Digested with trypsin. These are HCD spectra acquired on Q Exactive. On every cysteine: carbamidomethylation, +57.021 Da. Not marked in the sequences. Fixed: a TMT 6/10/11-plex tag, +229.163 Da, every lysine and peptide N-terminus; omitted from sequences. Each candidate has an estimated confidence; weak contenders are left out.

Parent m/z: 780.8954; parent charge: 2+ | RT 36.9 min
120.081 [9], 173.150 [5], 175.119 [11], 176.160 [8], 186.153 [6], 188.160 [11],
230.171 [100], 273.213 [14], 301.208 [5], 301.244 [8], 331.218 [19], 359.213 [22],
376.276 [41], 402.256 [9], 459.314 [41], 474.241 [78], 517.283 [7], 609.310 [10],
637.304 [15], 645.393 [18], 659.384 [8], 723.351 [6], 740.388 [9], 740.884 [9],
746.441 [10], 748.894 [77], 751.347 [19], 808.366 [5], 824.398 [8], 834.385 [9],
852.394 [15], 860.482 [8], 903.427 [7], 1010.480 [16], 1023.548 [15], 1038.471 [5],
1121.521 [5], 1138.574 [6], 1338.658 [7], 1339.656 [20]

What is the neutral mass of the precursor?
Subtract 1.00728 from the m/z and multiply the result by 2: 1559.776 Da.

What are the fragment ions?
* 376.276 = y1
* 359.213 = b1
* 474.241 = b2
* 637.304 = b3
* 751.347 = b4
* 852.394 = b5
* 1038.471 = b6
* 459.314 = y2-CH4SO
* 645.393 = y3-CH4SO
* 746.441 = y4-CH4SO
* 860.482 = y5-CH4SO
* 1023.548 = y6-CH4SO
* 1138.574 = y7-CH4SO
* 834.385 = b5-H2O
* 331.218 = a1
* 609.310 = a3
* 723.351 = a4
* 824.398 = a5
* 1010.480 = a6
* 748.894 = precursor-CH4SO++
* 230.171 = tag ion

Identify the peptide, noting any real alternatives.
EDYNTWM[+15.9949]K
Certainty: 0.99
Other candidates: none found

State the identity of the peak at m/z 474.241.
Assignment for m/z 474.241: b2, i.e. the first 2 residues (ED), charge 1+.